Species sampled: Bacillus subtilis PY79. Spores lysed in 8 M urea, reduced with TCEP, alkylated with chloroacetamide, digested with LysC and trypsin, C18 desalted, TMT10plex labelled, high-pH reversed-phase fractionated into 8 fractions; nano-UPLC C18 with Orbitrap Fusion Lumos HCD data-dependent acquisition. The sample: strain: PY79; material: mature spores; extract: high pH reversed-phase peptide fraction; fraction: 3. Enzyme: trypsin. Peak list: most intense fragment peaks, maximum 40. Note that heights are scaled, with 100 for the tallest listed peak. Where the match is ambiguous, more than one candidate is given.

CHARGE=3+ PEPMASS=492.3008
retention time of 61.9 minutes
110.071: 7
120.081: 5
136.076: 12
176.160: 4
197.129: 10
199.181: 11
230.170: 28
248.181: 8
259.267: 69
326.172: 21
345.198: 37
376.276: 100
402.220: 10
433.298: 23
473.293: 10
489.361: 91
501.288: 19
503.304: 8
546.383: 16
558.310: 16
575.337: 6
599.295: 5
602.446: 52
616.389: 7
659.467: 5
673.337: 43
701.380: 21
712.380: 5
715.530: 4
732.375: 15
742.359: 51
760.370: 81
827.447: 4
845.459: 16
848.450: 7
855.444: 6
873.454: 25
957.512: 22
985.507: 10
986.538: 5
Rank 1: [+229.1629]-N[+0.9840]GVGN[+0.9840]SILIK[+229.1629], very high
PTMs: a TMT 6/10/11-plex tag on the N-terminus, deamidation on N1, deamidation on N5 and a TMT 6/10/11-plex tag on K10 | Elemental formula: C60[13C]8H117N13[15N]2O20 | Theoretical neutral mass: 1473.8808 Da | Precursor mass error: -0.2 ppm | Matched intensity: 68% | Taxon: Bacillus subtilis
Peak assignments: 376.276: y1 +K[+229.1629], 489.361: y2 +I, 602.446: y3 +L, 715.530: y4 +I, 345.198: b1 +[+229.1629]-N[+0.9840], 402.220: b2 +G, 501.288: b3 +V, 558.310: b4 +G, 673.337: b5 +N[+0.9840], 760.370: b6 +S, 873.454: b7 +I, 986.538: b8 +L, 742.359: b6-H2O, 855.444: b7-H2O, 473.293: a3, 732.375: a6, 845.459: a7, 230.170: whole tag